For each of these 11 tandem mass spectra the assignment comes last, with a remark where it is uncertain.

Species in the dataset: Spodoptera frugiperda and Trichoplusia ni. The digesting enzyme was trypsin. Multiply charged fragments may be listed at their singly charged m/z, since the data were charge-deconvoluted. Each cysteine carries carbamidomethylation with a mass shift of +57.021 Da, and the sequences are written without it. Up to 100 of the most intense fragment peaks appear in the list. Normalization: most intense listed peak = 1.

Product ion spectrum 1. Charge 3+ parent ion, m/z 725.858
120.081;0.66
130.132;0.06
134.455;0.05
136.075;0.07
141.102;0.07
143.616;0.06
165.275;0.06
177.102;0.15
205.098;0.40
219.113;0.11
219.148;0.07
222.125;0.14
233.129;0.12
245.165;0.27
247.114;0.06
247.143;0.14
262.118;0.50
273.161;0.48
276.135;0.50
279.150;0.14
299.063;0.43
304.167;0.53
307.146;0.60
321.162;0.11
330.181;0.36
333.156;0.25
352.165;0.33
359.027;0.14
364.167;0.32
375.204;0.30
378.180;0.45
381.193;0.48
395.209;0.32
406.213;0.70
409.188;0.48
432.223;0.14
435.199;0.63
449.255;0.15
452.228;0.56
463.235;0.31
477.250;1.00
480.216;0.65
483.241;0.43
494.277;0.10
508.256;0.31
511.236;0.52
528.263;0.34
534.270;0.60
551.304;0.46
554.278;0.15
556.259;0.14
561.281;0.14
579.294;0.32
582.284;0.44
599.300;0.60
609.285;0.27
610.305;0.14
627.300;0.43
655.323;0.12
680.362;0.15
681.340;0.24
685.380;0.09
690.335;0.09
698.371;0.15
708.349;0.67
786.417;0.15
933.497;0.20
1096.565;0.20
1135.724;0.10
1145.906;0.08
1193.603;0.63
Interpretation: unknown

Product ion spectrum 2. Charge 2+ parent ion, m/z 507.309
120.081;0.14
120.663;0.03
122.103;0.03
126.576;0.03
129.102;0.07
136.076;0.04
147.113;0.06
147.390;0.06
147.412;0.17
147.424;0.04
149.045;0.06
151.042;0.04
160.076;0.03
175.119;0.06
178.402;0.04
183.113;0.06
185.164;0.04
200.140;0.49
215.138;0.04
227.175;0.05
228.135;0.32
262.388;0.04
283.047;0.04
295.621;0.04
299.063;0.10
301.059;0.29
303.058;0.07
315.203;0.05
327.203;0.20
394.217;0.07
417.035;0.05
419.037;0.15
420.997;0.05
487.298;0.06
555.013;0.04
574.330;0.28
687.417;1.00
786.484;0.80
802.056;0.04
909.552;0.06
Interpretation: NLVISLQAR (high, 90%)
Backbone bonds with an ion: 5 of 8
Annotation: y6 (687.417) | y7 (786.484) | a2 (200.140) | b2 (228.135) | y5 (574.330) | b3 (327.203) | y4 (487.298) | y1 (175.119)

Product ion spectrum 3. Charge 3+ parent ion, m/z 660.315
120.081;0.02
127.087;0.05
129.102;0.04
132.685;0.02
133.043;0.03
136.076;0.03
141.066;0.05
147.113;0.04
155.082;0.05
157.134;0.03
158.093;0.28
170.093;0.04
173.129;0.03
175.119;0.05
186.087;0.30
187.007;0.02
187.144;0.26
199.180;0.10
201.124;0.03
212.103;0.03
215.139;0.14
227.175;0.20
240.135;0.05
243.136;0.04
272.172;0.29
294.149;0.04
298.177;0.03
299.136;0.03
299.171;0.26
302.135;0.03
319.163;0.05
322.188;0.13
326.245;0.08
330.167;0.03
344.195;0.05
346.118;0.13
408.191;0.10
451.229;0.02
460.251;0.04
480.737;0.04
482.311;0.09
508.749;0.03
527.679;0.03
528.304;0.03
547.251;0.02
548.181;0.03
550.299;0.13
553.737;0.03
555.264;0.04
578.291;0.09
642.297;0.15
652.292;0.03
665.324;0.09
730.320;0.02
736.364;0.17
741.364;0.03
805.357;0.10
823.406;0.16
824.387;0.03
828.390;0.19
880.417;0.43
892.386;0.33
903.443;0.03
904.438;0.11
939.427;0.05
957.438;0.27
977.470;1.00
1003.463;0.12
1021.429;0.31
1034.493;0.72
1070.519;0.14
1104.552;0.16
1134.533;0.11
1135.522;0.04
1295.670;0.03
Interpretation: no confident match

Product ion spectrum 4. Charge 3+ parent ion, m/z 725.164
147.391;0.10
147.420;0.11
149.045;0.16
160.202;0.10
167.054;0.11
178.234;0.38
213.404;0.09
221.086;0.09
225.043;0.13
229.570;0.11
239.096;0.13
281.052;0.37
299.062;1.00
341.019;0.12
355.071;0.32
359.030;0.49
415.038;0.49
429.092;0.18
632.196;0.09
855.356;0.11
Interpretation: no peptide assigned

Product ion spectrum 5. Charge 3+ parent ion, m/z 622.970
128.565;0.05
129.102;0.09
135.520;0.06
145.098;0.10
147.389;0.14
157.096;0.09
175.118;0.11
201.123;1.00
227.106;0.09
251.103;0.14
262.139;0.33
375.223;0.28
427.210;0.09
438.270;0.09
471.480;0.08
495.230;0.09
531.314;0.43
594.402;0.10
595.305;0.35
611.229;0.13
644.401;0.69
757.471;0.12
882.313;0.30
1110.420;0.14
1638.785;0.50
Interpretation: unassigned

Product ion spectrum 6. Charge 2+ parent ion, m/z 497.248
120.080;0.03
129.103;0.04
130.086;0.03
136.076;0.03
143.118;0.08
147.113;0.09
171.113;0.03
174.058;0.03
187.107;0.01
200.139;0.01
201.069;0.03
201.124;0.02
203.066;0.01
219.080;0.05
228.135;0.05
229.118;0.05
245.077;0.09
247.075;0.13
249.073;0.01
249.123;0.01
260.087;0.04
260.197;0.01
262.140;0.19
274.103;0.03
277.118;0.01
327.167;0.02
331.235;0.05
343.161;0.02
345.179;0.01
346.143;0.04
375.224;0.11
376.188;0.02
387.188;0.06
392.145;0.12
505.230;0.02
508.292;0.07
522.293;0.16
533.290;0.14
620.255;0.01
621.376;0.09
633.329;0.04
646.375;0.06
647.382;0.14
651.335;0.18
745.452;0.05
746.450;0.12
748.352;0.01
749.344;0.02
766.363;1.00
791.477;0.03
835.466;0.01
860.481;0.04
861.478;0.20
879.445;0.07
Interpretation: GGIDEFLDK (very high, 99%)
Backbone bonds with an ion: 7 of 8; From protein: Cyclin-H (LOC113501981, A0A7E5WFD6)
Annotation: y6 (766.363) | y2 (262.140) | y5 (651.335) | y4 (522.293) | int(DEF) (392.145) | y3 (375.224) | int(DE) (245.077) | y1 (147.113) | int(GI-CO) (143.118) | y7 (879.445) | b3 (228.135) | int(ID) (229.118) | y1-H2O (129.103) | y5-H2O (633.329) | immonium F (120.080) | int(GI) (171.113) | y1-NH3 (130.086) | int(FLD) (376.188) | int(IDEF) (505.230) | int(ID-CO) (201.124) | b4 (343.161) | a3 (200.139) | int(EF-CO) (249.123) | y6-H2O (748.352) | int(EF) (277.118)

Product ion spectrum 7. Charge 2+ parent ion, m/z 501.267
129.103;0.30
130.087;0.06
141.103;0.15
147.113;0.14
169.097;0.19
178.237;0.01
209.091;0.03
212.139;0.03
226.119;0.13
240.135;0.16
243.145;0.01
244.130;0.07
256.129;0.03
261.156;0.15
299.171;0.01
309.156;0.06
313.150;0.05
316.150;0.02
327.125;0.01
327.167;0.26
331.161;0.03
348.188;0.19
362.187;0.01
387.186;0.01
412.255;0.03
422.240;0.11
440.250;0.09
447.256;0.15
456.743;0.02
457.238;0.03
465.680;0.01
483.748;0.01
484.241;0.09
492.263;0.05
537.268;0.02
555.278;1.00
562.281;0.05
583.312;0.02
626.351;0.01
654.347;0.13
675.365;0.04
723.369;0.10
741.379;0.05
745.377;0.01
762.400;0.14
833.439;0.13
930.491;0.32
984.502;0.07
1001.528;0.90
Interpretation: unidentified

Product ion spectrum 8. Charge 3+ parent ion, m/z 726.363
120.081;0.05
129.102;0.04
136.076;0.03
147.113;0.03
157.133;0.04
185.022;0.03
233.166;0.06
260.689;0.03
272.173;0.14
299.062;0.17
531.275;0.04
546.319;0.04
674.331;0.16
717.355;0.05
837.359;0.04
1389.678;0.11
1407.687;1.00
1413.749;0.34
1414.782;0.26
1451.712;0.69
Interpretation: unidentified

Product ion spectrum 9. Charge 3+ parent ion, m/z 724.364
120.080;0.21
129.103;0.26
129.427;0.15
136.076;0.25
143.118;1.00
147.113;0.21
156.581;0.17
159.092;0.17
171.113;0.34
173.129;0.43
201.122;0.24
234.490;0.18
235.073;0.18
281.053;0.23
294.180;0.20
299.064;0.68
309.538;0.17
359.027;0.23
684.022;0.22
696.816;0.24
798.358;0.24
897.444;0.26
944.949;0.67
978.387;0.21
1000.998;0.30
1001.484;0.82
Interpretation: none found

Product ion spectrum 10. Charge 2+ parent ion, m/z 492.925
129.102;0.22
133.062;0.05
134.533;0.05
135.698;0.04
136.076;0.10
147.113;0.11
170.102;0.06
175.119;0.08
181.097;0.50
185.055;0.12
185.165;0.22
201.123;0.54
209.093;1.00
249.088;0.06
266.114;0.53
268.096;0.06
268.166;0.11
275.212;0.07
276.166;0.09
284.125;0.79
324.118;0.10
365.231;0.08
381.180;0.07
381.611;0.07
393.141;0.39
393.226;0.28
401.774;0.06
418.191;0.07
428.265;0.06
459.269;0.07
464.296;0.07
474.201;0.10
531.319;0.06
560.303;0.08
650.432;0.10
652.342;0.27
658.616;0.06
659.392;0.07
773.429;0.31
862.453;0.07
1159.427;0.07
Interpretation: not identified

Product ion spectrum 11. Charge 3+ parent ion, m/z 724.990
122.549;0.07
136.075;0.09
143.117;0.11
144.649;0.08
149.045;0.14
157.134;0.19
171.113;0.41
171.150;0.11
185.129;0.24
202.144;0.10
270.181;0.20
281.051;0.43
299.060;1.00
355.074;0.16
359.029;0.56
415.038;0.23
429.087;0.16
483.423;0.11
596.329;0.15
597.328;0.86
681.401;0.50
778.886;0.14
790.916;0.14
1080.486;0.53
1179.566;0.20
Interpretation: unidentified